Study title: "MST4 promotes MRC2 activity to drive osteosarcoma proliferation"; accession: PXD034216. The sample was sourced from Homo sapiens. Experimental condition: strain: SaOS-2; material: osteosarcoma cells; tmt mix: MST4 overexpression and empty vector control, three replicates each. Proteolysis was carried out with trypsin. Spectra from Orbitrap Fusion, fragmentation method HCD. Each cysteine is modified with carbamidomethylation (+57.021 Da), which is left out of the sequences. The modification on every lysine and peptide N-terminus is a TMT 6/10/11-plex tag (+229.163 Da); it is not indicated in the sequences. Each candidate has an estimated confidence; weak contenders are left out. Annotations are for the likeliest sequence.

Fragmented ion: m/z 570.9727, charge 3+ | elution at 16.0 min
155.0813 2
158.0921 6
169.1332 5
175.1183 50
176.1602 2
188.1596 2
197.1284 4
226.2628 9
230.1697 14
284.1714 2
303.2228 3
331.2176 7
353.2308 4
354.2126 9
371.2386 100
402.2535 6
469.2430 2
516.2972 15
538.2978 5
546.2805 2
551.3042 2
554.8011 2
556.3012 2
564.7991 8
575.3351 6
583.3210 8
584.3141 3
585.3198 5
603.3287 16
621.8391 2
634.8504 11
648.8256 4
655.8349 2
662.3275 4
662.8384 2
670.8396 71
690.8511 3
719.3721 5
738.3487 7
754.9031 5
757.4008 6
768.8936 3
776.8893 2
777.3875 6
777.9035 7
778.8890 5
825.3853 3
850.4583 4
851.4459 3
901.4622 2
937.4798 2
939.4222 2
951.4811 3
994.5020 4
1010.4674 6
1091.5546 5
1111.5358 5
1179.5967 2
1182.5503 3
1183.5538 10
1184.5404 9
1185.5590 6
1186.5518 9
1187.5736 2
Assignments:
175.1183: y1
371.2386: y3
583.3210: y5
554.8011: y11^2
690.8511: y14^2
331.2176: b1
402.2535: b2
516.2972: b3
603.3287: b4
757.4008: b6
901.4622: b8
564.7991: b10^2
670.8396: b12^2
719.3721: b13^2
768.8936: b14^2
158.0921: y1-NH3
353.2308: y3-H2O
354.2126: y3-NH3
469.2430: y4-NH3
850.4583: y8-NH3
937.4798: y9-NH3
994.5020: y10-NH3
1091.5546: y11-NH3
546.2805: y11-NH3^2
585.3198: b4-H2O
662.3275: b12-NH3^2
303.2228: a1
575.3351: a4
155.0813: int. PG
169.1332: int. PV-CO
197.1284: int. PV
230.1697: cleaved tag
Assignment: TANSPGSGARPDPVR
Match confidence: high, 99%
Mods: only the fixed ones
Formula: C68[13C]4H120N23[15N]O24
Monoisotopic mass: 1709.9012 Da
Error: -2.9 ppm
Share of listed intensity explained: 73%
Species: Homo sapiens
Precursor neutral mass: 1709.896 Da
Residues whose order the peaks leave open: P5-G6, S7-G8, A9-R10, P11-D12